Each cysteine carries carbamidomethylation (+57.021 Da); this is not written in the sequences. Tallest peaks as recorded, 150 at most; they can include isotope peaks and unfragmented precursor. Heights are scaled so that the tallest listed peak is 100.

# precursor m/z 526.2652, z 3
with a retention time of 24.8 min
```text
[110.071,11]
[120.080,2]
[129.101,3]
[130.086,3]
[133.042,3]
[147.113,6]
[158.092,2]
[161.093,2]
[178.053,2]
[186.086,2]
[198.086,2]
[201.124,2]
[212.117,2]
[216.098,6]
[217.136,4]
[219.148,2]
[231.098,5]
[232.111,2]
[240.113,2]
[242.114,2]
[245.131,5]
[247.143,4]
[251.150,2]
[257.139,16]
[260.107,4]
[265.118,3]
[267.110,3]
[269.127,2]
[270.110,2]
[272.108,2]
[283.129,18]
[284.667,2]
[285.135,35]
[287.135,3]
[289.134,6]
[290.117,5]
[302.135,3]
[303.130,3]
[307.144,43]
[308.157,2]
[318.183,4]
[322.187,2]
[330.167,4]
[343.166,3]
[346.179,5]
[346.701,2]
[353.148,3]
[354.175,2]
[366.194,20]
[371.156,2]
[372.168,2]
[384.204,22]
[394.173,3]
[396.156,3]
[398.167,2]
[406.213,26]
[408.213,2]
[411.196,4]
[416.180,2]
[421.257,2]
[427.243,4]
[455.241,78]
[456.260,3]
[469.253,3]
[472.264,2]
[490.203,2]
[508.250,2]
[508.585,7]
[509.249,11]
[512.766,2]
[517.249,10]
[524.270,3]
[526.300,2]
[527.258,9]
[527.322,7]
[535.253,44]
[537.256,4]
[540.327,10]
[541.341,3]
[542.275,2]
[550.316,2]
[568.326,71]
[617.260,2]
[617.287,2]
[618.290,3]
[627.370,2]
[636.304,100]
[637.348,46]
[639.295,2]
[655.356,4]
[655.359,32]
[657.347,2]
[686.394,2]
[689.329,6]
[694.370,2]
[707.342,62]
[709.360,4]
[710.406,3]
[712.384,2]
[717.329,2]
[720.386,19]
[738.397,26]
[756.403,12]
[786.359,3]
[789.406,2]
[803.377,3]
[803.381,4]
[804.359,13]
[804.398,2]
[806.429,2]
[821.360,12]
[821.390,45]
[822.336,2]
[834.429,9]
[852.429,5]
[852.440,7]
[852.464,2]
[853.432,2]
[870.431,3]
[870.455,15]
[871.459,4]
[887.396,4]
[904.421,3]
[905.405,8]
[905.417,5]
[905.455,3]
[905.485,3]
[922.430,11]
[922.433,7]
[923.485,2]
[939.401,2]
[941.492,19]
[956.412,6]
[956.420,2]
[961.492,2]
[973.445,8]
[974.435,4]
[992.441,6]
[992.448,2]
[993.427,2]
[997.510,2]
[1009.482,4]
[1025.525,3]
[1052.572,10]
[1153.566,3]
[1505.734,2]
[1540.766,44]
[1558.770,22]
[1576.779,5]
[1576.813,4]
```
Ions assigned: 147.113 y1; 307.144 y2; 406.213 y3; 535.253 y4; 636.304 y5; 707.342 y6; 354.175 y6^2; 821.390 y7; 411.196 y7^2; 922.430 y8; 285.135 b2; 384.204 b3; 455.241 b4; 568.326 b5; 284.667 b5^2; 655.356 b6; 756.403 b7; 870.455 b8; 941.492 b9; 129.101 y1-H2O; 130.086 y1-NH3; 289.134 y2-H2O; 290.117 y2-NH3; 517.249 y4-H2O; 618.290 y5-H2O; 689.329 y6-H2O; 803.377 y7-H2O; 804.359 y7-NH3; 904.421 y8-H2O; 905.405 y8-NH3; 992.441 y9-NH3; 366.194 b3-H2O; 550.316 b5-H2O; 637.348 b6-H2O; 738.397 b7-H2O; 852.440 b8-H2O; 923.485 b9-H2O; 512.766 b10-H2O^2; 1153.566 b11-H2O; 257.139 a2; 427.243 a4; 540.327 a5; 1576.779 precursor; 158.092 int NA-CO; 186.086 int NA; 198.086 int TN-H2O; 201.124 int LS; 216.098 int TN; 219.148 int FV-CO; 231.098 int TE; 232.111 int VC-CO; 247.143 int FV; 260.107 int VC; 269.127 int TNA-H2O; 287.135 int TNA; 302.135 int ATE; 303.130 int STN; 318.183 int FVA; 330.167 int TEV; 416.180 int NATE; 110.071 immonium H; 120.080 immonium F; 133.042 immonium C(cam); 871.459 b8+i
ID: HFVALSTNATEVCK
Reliability: 99%
Formula: C68H109N19O22S | Theoretical neutral mass: 1575.7715 Da | Precursor error: +1.4 ppm | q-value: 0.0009 | From protein: Glucose-6-phosphate isomerase (MS3_00010312, A0A922LMY1) | Position in protein: 216-229 | Measured neutral mass: 1575.774 Da | Order not shown by the fragments: H1-F2

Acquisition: The sample originates from Schistosoma haematobium. First in-depth proteomic characterisation of Schistosoma haematobium extracts that interact with the host: adult excretory/secretory products, adult tegument, egg excretory/secretory products and soluble egg antigens. Adult ES, tegument and egg ES were fractionated by OFFGEL electrophoresis into 24 fractions per replicate, while soluble egg antigen samples were digested in solution; numbers of replicates differ between extracts. Experimental condition: strain: Egyptian strain. Peptides were produced with trypsin as the protease. These spectra were measured on TripleTOF 5600.